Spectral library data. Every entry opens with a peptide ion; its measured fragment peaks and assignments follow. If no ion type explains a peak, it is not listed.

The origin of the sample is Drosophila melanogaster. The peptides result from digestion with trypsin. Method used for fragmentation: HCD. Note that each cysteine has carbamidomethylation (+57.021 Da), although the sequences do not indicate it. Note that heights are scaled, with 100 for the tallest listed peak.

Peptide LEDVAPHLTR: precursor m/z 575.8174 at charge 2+
<peaks>
- ion 1037.542: 15 <y9>
- ion 1019.528: 2 <y9-H2O>
- ion 908.499: 67 <y8>
- ion 891.470: 3 <y8-NH3>
- ion 793.471: 24 <y7>
- ion 694.403: 59 <y6>
- ion 623.365: 100 <y5>
- ion 606.338: 3 <y5-NH3>
- ion 528.268: 3 <b5>
- ion 526.312: 7 <y4>
- ion 510.267: 4 <y9-H2O 2+>
- ion 500.273: 3 <a5>
- ion 457.231: 6 <b4>
- ion 454.750: 2 <y8 2+>
- ion 429.235: 12 <b8-H2O 2+>
- ion 415.184: 4 <internal EDVA>
- ion 389.252: 7 <y3>
- ion 358.162: 51 <b3>
- ion 347.705: 4 <y6 2+>
- ion 344.146: 7 <internal EDV>
- ion 326.136: 5 <internal EDV-H2O>
- ion 312.186: 9 <y5 2+>
- ion 286.141: 4 <internal DVA>
- ion 276.168: 6 <y2>
- ion 245.078: 7 <internal ED>
- ion 243.135: 29 <b2>
- ion 235.120: 5 <internal PH>
- ion 215.140: 44 <a2>
- ion 215.104: 6 <internal DV>
- ion 187.109: 8 <internal DV-CO>
- ion 175.120: 13 <y1>
- ion 110.072: 5 <immonium H>
- ion 102.056: 5 <immonium E>
</peaks>
Confidence: 0.99